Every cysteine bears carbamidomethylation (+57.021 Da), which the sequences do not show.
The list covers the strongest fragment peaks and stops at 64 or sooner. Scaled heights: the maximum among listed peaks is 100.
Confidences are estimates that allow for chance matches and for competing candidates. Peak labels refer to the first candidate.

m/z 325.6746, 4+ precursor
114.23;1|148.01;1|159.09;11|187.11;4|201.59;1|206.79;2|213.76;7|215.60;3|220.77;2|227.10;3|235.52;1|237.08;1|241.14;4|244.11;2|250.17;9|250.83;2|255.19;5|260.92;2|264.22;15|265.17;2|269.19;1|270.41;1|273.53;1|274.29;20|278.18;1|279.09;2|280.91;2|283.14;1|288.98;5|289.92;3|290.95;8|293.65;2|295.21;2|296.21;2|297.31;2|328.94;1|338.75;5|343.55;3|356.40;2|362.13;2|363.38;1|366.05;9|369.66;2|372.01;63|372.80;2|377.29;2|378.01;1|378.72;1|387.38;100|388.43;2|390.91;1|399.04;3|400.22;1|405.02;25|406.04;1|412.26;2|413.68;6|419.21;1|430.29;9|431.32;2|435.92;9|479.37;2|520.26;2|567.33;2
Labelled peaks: 387.38 y6^2; 372.01 y9^3; 405.02 y10^3; 274.29 y4^2; 264.22 b5^2; 159.09 a2; 435.92 y7^2; 430.29 b4; 366.05 y9-H2O^3; 338.75 y5^2; 187.11 b2; 377.29 b7^2; 431.32 b4 13C
Suggested sequence: SVRSPPESRRE
P(correct): 0.99
PTMs: none; Theoretical neutral mass: 1298.6691 Da; Mass error: +0.1 ppm; Protein match: Probable RNA-binding protein sce3 (sce3, O14369); Taxon: Schizosaccharomyces pombe; Neutral mass: 1298.669 Da; Order not shown by the fragments: R3-S4, S8-E11

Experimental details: Species: Schizosaccharomyces pombe OY26. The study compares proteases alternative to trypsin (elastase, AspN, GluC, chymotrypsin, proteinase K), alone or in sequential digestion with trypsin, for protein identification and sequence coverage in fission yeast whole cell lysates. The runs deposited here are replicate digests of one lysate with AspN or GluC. The sample: strain: oy26; material: whole cell lysate; extract: in-gel digest with GluC. Proteins were cut into peptides with Glu-C. MS/MS on LTQ Orbitrap Elite, fragmentation by CID. Fragment tolerance: 0.5 m/z.